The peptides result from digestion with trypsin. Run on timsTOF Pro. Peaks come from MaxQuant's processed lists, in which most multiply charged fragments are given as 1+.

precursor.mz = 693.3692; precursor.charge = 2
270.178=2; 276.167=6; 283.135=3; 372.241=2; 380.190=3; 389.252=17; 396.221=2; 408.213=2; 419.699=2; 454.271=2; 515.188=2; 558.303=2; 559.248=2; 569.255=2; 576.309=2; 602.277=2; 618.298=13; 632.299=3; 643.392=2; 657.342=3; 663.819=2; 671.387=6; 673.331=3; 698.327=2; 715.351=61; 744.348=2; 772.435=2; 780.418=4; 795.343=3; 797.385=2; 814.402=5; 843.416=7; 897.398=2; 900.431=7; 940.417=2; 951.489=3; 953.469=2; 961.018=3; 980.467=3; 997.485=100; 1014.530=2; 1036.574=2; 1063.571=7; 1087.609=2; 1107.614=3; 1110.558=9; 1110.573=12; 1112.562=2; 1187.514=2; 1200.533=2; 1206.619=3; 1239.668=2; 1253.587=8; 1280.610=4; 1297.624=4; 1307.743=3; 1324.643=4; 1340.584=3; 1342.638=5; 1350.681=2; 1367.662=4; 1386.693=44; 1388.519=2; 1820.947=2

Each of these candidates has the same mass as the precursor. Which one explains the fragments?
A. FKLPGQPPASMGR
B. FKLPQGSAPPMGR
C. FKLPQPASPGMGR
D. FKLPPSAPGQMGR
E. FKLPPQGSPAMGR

A fits best. Series b and y, matched ions: 9 for A, 7 for B, 5 for C, 5 for D and 6 for E.

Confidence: 99%
Assignments: 276.167 -> b2; 380.190 -> internal-PGQP; 389.252 -> b3; 396.221 -> internal-LPGQ; 618.298 -> y6; 643.392 -> a6; 671.387 -> b6; 698.327 -> y7-NH3; 715.351 -> y7; 843.416 -> y8; 900.431 -> y9; 980.467 -> y10-NH3; 997.485 -> y10; 1110.573 -> y11